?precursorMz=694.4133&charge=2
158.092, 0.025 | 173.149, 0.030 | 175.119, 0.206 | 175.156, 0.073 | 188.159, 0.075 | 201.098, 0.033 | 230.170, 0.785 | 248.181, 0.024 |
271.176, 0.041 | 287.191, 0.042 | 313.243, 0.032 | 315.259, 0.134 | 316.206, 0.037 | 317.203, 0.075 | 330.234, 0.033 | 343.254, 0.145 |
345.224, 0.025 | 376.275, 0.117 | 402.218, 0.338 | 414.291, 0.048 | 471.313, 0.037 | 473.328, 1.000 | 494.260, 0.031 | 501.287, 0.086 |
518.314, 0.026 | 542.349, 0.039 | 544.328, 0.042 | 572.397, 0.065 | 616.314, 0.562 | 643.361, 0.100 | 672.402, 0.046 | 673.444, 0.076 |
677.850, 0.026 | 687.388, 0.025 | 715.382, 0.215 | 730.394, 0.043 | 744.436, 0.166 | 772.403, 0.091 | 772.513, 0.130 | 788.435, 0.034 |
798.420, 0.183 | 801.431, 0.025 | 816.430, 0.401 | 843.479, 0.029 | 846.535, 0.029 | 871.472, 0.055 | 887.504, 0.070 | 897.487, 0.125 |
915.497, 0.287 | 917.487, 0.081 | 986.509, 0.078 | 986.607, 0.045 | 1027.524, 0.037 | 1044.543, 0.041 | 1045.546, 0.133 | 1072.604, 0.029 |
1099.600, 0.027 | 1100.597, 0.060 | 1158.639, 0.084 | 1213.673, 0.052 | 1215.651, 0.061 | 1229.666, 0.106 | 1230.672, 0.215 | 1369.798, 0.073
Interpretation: (tmt)-GDVDVTVPK(tmt)
Confidence in the match: 0.99
Elemental formula: C56[13C]8H108N12[15N]2O19; Monoisotopic mass: 1386.8124 Da; Intensity explained: 61%; Protein match: AHNAK nucleoprotein (Ahnak, E9Q616); Protein positions: 2117-2125; Neutral mass: 1386.812 Da; Order taken from the database: none
Fragment assignments: 376.275 -> y1, 473.328 -> y2, 572.397 -> y3, 673.444 -> y4, 772.513 -> y5, 986.607 -> y7, 287.191 -> b1, 402.218 -> b2, 501.287 -> b3, 616.314 -> b4, 715.382 -> b5, 816.430 -> b6, 915.497 -> b7, 798.420 -> b6-H2O, 897.487 -> b7-H2O, 687.388 -> a5, 788.435 -> a6, 887.504 -> a7, 230.170 -> tag ion

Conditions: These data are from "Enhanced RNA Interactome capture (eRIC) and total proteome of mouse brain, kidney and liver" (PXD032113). The sample was sourced from Mus musculus. Sample conditions: strain: C57BL/6J; genotype: wild type. Protein cleavage by trypsin. Measured on Orbitrap Fusion Lumos.